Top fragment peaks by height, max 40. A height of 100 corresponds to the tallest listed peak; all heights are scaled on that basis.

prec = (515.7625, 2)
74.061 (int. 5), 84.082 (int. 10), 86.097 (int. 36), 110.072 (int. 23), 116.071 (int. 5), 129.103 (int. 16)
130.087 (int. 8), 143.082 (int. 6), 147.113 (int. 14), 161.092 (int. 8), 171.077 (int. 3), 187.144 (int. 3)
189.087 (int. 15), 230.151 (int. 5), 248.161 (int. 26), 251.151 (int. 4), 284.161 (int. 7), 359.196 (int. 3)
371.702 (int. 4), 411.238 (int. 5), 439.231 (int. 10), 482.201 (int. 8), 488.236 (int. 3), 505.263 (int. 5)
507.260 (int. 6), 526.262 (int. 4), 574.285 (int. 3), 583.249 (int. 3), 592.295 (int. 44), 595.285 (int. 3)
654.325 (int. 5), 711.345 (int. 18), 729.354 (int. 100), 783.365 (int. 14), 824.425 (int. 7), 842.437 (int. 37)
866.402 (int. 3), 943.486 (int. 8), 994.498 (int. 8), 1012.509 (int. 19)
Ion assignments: 147.113 [y1 +K] | 248.161 [y2 +T] | 505.263 [y4 +QE] | 592.295 [y5 +S] | 729.354 [y6 +H] | 842.437 [y7 +I] | 943.486 [y8 +T] | 189.087 [b2 +ST] | 439.231 [b4 +IH] | 526.262 [b5 +S] | 654.325 [b6 +Q] | 783.365 [b7 +E] | 129.103 [y1-H2O] | 130.087 [y1-NH3] | 230.151 [y2-H2O] | 359.196 [y3-H2O] | 488.236 [y4-NH3] | 574.285 [y5-H2O] | 711.345 [y6-H2O] | 824.425 [y7-H2O] | 171.077 [b2-H2O] | 284.161 [b3-H2O] | 866.402 [b8-H2O] | 161.092 [a2] | 411.238 [a4] | 251.151 [int IH] | 482.201 [int HSQE] | 74.061 [imm. T] | 84.082 [imm. K-NH3] | 86.097 [imm. L/I] | 110.072 [imm. H]
First choice: STIHSQETK (99%)
Modifications: none | Chemical formula: C42H71N13O17 | Precursor mass error: +1.3 ppm | Intensity explained: 89% | Organism: Homo sapiens | Neutral mass: 1029.510 Da | Stretches of unproven order: none

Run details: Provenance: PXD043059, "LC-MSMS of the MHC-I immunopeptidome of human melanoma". Sample from Homo sapiens. The sample: extract: MHC class I immunoprecipitated peptides. Protease treatment was omitted before the peptides were measured. Recorded on orbitrap.